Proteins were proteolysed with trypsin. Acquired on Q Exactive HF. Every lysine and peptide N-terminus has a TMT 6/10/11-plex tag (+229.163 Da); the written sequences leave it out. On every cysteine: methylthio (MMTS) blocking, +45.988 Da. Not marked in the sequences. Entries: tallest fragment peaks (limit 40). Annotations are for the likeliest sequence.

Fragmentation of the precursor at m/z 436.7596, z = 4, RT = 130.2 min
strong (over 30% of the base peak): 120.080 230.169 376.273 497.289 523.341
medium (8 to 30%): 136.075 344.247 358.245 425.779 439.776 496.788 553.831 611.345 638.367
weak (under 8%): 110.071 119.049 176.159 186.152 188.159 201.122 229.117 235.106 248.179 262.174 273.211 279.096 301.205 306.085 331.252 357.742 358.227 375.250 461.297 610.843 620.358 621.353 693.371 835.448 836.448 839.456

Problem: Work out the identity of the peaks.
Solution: 497.29 b5++ | 376.27 y1+ | 120.08 immonium F | 230.17 intact tag | 523.34 y2+ | 358.25 b3++ | 611.35 b7++ | 136.08 immonium Y | 439.78 b4++ | 638.37 y3+ | 553.83 b6++ | 620.36 y3-H2O+ | 301.21 b1+ | 262.17 y2++ | 201.12 DL-CO internal | 273.21 a1+ | 229.12 DL internal | 358.23 b2+ | 279.10 YD internal | 693.37 GKYD internal

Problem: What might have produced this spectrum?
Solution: AGKYDLDFK
Estimated confidence: 99%

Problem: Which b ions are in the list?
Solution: b1, b2, b3, b4, b5, b6 and b7.

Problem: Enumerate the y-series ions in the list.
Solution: y1, y2 and y3.